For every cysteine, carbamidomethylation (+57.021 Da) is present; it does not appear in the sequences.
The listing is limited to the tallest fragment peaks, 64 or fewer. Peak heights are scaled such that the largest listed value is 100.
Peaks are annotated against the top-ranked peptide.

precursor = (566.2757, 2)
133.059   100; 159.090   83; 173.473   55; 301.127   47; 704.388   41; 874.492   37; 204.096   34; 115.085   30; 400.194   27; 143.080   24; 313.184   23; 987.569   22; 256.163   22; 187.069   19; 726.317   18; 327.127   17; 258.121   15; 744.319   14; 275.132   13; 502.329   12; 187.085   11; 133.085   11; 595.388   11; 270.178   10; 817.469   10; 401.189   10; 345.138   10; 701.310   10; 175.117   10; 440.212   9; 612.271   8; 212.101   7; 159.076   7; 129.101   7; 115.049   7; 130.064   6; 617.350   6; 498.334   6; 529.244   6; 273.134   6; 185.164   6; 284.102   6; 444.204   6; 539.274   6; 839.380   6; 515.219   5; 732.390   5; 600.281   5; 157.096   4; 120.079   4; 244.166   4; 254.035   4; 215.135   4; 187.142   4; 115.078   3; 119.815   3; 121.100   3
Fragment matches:
y1 +N: 133.059
y2 +A: 204.096
y3 +A: 275.132
b1 +[Carbamyl]-A: 115.049
b2 +W: 301.127
b3 +V: 400.194
b4 +D: 515.219
b6 +QT: 744.319
y2-17: 187.069
b6-18: 726.317
a2: 273.134
int AA-28: 115.085
int AA: 143.080
int TI-28: 187.142
int TI: 215.135
int IAA: 256.163
int DQT-18: 327.127
int DQT: 345.138
int VDQT: 444.204
imm W: 159.090
Proposed peptide: [Carbamyl]-AWVDQTIAAN
Estimated confidence: high
Lower-ranked matches: none found
Monoisotopic mass: 1130.5356 Da | Cleavages seen: 8 of 9 | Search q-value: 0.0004 | Precursor neutral mass: 1130.537 Da | Order not fixed by the main ion series: Q5-T6

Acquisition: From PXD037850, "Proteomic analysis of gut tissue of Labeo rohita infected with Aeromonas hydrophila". The sample was obtained from Labeo rohita. The sample: material: intestine tissue; treatment: vehicle (PBS injection); time: 48 hours post infection. Proteins were cut into peptides with trypsin. The measurements used Orbitrap Fusion as the mass spectrometer and HCD for fragmentation.